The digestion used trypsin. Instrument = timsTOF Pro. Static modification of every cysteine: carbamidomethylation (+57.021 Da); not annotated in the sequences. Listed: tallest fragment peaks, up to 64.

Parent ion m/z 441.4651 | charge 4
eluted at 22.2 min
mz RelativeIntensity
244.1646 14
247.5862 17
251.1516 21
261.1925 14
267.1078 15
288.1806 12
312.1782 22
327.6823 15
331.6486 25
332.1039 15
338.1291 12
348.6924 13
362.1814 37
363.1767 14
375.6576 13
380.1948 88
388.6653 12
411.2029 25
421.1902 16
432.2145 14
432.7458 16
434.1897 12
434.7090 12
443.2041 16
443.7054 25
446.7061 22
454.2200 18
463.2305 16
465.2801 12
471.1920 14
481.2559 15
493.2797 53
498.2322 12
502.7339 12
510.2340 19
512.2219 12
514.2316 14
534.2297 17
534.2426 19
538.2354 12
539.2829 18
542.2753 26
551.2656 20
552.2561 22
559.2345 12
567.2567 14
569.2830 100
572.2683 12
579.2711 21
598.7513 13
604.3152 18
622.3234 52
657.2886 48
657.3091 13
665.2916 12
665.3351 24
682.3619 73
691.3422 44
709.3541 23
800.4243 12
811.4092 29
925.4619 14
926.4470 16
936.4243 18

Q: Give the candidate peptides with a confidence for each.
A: IHELESENELEQHR, 99%

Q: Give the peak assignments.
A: 312.1782 is y2 | 569.2830 is y4 | 682.3619 is y5 | 811.4092 is y6 | 925.4619 is y7 | 463.2305 is y7^2 | 251.1516 is b2 | 380.1948 is b3 | 493.2797 is b4 | 622.3234 is b5 | 709.3541 is b6 | 552.2561 is y4-17 | 665.3351 is y5-17 | 362.1814 is b3-18 | 604.3152 is b5-18 | 691.3422 is b6-18 | 267.1078 is int(HE)